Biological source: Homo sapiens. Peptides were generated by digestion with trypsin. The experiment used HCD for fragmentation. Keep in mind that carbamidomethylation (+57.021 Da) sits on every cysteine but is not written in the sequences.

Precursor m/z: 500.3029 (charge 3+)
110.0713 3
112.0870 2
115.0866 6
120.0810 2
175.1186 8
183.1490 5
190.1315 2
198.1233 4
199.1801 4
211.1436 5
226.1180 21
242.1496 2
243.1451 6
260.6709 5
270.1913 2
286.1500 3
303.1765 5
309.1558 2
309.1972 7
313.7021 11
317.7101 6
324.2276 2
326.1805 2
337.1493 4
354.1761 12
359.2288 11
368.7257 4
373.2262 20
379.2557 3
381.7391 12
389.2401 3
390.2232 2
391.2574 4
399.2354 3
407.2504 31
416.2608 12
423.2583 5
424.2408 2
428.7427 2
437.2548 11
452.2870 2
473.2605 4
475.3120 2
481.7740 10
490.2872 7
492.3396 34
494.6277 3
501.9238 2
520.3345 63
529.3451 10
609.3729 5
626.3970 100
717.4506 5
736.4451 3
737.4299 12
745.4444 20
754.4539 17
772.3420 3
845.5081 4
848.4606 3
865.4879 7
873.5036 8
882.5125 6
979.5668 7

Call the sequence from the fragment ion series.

For precursor m/z 500.3029 and charge 3+: neutral mass 1497.887 Da.

y series from the C-terminal end, starting value H2O + H+ (19.018):
y1 175.1186: +156.1008 = R
y2 303.1765: +128.0579 = Q
y3 416.2608: +113.0843 = L/I
y4 529.3451: +113.0843 = L/I
y5 626.3970: +97.0519 = P
y6 754.4539: +128.0569 = Q
y7 882.5125: +128.0586 = Q
y8 979.5668: +97.0543 = P
Interval from the last y ion to the full peptide (MH+): 519.33 = a stretch that the mass alone does not identify

b ions: N-terminus first, starting mass one proton (1.007):
b2 270.1913: +269.1840 = tentatively L/I + R, order unknown
b3 407.2504: +137.0591 = H
b4 520.3345: +113.0841 = L/I
b6 745.4444: +225.1099 = tentatively P + Q, order unknown
b7 873.5036: +128.0592 = Q

That gives [gap 269.1840]HLPQQPLLQR; these steps do not settle the rest. Mass does not tell L from I, so L stands for either.

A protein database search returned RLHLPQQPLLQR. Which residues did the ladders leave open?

- RL: calculated 269.185, observed 269.1840
Whole peptide: calculated 1497.889 Da, measured 1497.887.

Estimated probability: 99%
Fragment assignments: y1 +R at 175.12, y2 +Q at 303.18, y3 +L at 416.26, y4 +L at 529.35, y5 +P at 626.40, y5++ at 313.70, y6 +Q at 754.45, y7 +Q at 882.51, y8 +P at 979.57, y8++ at 490.29, b2 +RL at 270.19, b3 +H at 407.25, b4 +L at 520.33, b4++ at 260.67, b5++ +P at 309.20, b6 +Q at 745.44, b6++ at 373.23, b7 +Q at 873.50, b7++ at 437.25, y2-NH3 at 286.15, y3-NH3 at 399.24, y5-NH3 at 609.37, y6-NH3 at 737.43, y7-NH3 at 865.49, y8-NH3++ at 481.77, b3-H2O at 389.24, b3-NH3 at 390.22, b7-NH3++ at 428.74, a3 at 379.26, a4 at 492.34, a6 at 717.45, a7 at 845.51, precursor-NH3+++ at 494.63, internal-LP-CO at 183.15, internal-PQ-CO at 198.12, internal-LP at 211.14, internal-PQ at 226.12, internal-LQ at 242.15, internal-PLL at 324.23, internal-PQQ at 354.18, internal-QPLL at 452.29, imm. H at 110.07, imm. R-NH3 at 112.09